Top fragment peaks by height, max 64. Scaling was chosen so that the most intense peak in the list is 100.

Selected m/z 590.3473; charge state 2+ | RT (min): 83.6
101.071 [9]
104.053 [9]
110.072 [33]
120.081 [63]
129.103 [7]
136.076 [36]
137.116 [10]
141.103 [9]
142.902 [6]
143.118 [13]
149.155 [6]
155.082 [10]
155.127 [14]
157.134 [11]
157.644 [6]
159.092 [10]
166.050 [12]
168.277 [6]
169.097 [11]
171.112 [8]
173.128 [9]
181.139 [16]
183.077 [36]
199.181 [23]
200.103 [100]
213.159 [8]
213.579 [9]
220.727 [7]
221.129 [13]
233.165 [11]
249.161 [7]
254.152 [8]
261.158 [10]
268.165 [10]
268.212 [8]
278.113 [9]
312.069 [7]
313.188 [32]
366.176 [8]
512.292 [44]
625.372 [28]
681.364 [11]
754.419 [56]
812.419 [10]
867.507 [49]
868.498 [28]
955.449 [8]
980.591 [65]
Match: AQLLELPYAR(+6) (99%)
Modifications: a heavy SILAC label on R10; Share of listed intensity explained: 51%; Cleavages seen: 6 of 9; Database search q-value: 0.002; Order not shown by the fragments: A1-Q2, P7-A9
Assigned peaks:
101.071 [9] <imm. Q>
104.053 [9] <n/a>
110.072 [33] <n/a>
120.081 [63] <n/a>
129.103 [7] <n/a>
136.076 [36] <imm. Y>
137.116 [10] <n/a>
141.103 [9] <n/a>
142.902 [6] <n/a>
143.118 [13] <n/a>
149.155 [6] <n/a>
155.082 [10] <n/a>
155.127 [14] <n/a>
157.134 [11] <n/a>
157.644 [6] <n/a>
159.092 [10] <n/a>
166.050 [12] <n/a>
168.277 [6] <n/a>
169.097 [11] <n/a>
171.112 [8] <n/a>
173.128 [9] <n/a>
181.139 [16] <y1>
183.077 [36] <b2-NH3>
199.181 [23] <n/a>
200.103 [100] <b2>
213.159 [8] <n/a>
213.579 [9] <n/a>
220.727 [7] <n/a>
221.129 [13] <n/a>
233.165 [11] <n/a>
249.161 [7] <n/a>
254.152 [8] <n/a>
261.158 [10] <n/a>
268.165 [10] <n/a>
268.212 [8] <n/a>
278.113 [9] <n/a>
312.069 [7] <n/a>
313.188 [32] <b3>
366.176 [8] <n/a>
512.292 [44] <y4>
625.372 [28] <y5>
681.364 [11] <n/a>
754.419 [56] <y6>
812.419 [10] <n/a>
867.507 [49] <y7>
868.498 [28] <n/a>
955.449 [8] <n/a>
980.591 [65] <y8>

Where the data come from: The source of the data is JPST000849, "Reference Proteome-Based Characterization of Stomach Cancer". Origin (species): Homo sapiens. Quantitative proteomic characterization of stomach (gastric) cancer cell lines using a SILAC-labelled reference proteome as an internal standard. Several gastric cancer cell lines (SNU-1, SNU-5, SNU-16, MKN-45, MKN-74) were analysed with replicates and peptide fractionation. Sample details: strain: SNU-1; material: cells; health: stomach cancer; fraction: fraction 7. Proteins were digested with trypsin. Mass spectrometer: Q Exactive. Fragmentation method: HCD.